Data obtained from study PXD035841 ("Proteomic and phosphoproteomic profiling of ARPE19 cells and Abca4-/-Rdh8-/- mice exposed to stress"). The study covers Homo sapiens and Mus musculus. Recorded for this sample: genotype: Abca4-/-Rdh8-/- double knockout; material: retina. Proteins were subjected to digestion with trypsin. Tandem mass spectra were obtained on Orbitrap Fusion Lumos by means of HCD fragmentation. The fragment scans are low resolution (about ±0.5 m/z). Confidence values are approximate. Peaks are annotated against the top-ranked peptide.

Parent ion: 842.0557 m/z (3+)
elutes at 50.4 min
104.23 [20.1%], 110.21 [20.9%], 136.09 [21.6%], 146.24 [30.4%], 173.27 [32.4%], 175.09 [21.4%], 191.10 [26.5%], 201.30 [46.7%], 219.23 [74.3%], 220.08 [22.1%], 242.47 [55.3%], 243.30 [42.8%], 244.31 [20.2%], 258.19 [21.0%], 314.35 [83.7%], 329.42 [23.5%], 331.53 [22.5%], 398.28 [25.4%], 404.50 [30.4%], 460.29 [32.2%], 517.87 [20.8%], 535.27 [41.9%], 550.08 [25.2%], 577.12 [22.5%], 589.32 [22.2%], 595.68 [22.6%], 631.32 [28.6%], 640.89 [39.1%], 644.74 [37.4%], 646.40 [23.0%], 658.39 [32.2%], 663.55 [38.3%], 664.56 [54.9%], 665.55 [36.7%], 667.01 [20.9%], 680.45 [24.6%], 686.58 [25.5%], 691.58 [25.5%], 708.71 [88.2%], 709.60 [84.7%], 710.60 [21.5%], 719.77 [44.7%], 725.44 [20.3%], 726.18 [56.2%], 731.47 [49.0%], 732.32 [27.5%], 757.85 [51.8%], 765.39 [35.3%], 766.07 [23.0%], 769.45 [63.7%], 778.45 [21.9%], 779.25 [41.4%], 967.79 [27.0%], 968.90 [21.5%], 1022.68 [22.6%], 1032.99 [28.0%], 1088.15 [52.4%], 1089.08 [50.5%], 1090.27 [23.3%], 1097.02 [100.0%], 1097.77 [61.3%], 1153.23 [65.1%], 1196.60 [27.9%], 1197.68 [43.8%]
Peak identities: {"104.23": "imm. M", "110.21": "imm. H", "136.09": "imm. Y", "175.09": "y1+", "191.10": "a2+", "219.23": "b2+", "460.29": "b4+", "535.27": "y4+", "589.32": "b5+", "631.32": "y10-H2O++", "646.40": "y5-H2O+", "664.56": "y5+", "708.71": "y11++", "731.47": "y17+++", "765.39": "y12++", "769.45": "y18+++", "779.25": "y6+", "1153.23": "y18++", "1196.60": "y19++"}
Candidate: MSIQEYELIHQDKEDESC[Carbamidomethyl]LR picked at isotope +1 (0.85); anything else (0.15)
Molecular formula: C105H167N29O39S2
Protein match: Phosducin (Pdc, Q9QW08)
Position in protein: 70-89
Species: Mus musculus
Observed mass: 2523.145 Da (M+1 peak)
Order taken from the database: Y6-L8, H10-E14, S17-L19